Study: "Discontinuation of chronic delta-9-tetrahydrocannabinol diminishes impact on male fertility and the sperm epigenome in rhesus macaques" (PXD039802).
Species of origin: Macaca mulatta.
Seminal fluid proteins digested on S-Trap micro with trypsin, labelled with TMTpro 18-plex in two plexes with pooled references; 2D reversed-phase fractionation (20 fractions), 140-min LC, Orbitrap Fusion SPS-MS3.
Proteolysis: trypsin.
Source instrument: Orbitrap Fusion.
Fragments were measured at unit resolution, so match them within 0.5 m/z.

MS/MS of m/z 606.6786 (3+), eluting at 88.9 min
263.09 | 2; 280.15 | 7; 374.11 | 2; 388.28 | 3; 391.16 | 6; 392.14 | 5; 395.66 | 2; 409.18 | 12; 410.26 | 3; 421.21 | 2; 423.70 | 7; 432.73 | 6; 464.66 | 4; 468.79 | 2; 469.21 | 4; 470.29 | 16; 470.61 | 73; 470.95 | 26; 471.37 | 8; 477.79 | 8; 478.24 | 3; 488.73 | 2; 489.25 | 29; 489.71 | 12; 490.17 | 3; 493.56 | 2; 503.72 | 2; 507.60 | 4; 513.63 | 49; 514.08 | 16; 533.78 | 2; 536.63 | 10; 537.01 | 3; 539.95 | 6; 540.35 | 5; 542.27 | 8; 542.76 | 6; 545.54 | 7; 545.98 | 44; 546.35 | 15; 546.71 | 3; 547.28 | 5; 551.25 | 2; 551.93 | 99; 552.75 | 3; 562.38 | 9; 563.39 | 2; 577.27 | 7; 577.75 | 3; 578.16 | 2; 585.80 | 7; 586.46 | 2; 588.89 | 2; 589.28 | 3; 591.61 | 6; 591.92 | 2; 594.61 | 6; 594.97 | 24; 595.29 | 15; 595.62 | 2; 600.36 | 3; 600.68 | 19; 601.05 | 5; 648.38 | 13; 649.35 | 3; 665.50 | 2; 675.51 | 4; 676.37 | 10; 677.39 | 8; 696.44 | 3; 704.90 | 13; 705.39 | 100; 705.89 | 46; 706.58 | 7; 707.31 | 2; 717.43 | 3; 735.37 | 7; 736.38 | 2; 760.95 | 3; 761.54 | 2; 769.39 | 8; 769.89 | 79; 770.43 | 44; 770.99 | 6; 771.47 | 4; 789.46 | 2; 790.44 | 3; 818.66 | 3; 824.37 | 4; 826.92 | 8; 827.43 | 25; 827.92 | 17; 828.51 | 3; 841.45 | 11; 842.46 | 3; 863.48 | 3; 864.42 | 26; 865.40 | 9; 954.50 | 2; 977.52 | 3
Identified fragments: 280.15 is y2, 409.18 is y3, 410.26 is y3 isotope, 489.25 is b6 2+, 542.27 is y6 2+, 600.68 is parent-H2O 3+, 648.38 is b3, 649.35 is b3 isotope, 705.39 is b7 2+, 735.37 is b4, 736.38 is b4 isotope, 769.89 is b8 2+, 827.43 is b9 2+, 841.45 is y4, 842.46 is y4 isotope, 864.42 is b5, 865.40 is b5 isotope, 954.50 is y5, 977.52 is b6
Peptide: [TMTpro]-ELTSELK[TMTpro]ENF 99%
Elemental formula: C69[13C]14H134N14[15N]4O26
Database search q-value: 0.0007
Specificity: one end was not made by the enzyme